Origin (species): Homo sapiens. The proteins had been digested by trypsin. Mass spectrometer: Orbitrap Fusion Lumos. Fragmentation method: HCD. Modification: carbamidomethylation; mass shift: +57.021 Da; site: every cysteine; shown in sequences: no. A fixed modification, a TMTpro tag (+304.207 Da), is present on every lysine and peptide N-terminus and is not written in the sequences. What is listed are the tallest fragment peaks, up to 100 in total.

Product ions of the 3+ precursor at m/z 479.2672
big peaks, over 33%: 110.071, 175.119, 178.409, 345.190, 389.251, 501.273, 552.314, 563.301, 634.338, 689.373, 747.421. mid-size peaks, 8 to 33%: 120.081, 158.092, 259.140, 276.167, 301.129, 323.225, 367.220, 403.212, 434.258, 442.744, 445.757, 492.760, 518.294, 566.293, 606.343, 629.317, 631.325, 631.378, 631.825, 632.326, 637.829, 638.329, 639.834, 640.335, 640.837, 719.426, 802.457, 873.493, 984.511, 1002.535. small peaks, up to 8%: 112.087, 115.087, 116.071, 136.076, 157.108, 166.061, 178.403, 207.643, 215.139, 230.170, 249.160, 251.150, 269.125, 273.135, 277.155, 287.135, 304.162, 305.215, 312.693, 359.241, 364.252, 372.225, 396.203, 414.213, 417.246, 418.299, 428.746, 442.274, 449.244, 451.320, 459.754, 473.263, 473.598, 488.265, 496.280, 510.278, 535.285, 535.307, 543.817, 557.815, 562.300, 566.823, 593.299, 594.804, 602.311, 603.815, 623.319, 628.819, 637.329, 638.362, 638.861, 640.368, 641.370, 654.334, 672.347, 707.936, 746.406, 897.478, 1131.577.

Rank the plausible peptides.
EEALHYLTR, probability 0.99

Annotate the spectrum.
imm. H 110.07 | imm. R-NH3 112.09 | imm. Y 136.08 | y(1)-H2O 157.11 | y(1)-NH3 158.09 | y(1) 175.12 | internal-LT 215.14 | internal-YL-CO 249.16 | internal-LH 251.15 | y(2)-NH3 259.14 | internal-HY-CO 273.14 | y(2) 276.17 | internal-YL 277.16 | internal-HY 301.13 | tag ion 305.22 | y(5)++ 345.19 | y(3)-NH3 372.23 | y(3) 389.25 | internal-LHY 414.21 | b(1) 434.26 | b(5)++ 442.74 | precursor-H2O+++ 473.26 | precursor-H2O+++ iso1 473.60 | y(4)-NH3 535.29 | a(2) 535.31 | y(4) 552.31 | b(2) 563.30 | a(3) 606.34 | b(3) 634.34 | y(5)-NH3 672.35 | y(5) 689.37 | a(4) 719.43 | b(4) 747.42 | y(6) 802.46 | y(7) 873.49 | y(8) 1002.54

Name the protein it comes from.
Protein SET (SET, Q01105), residues 114 to 122.

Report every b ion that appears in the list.
b1, b2, b3, b4 and b5.

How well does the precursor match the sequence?
Theoretical m/z = 479.2670, thus error = +0.4 ppm.

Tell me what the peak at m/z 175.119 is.
m/z 175.119: y(1), the last residue (R), charge 1+.